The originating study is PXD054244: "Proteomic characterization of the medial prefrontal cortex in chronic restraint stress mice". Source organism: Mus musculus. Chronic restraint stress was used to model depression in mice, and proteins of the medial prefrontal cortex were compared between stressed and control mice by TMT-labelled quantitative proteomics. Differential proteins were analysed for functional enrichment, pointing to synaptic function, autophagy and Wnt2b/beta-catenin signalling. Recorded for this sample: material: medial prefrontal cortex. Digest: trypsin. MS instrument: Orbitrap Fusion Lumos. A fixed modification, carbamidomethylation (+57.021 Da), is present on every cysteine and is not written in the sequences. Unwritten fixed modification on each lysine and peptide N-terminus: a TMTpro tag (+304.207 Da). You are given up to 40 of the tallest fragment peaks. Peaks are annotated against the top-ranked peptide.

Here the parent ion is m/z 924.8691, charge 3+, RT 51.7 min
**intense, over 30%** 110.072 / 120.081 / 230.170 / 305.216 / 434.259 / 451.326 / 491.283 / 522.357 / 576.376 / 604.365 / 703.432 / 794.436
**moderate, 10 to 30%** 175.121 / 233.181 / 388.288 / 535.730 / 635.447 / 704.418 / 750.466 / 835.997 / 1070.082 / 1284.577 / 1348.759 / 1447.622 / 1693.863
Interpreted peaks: 451.326 -> y(1) +K, 522.357 -> y(2) +A, 635.447 -> y(3) +I, 750.466 -> y(4) +D, 434.259 -> b(1) +E, 491.283 -> b(2) +G, 604.365 -> b(3) +I, 703.432 -> b(4) +V, 576.376 -> a(3), 305.216 -> intact tag
Proposed peptide: EGIVTTAEQDIKEDIAK
Chance of being right: 0.99
Other candidates: none found
Modifications: only the fixed ones | Formula: C103[13C]21H209N23[15N]6O40 | Monoisotopic mass: 2771.5738 Da | Explained intensity: 45% | Protein: Heat shock protein 75 kDa, mitochondrial (Trap1, Q9CQN1) | Protein's organism: Mus musculus | Residues the ladder does not order: T5-E13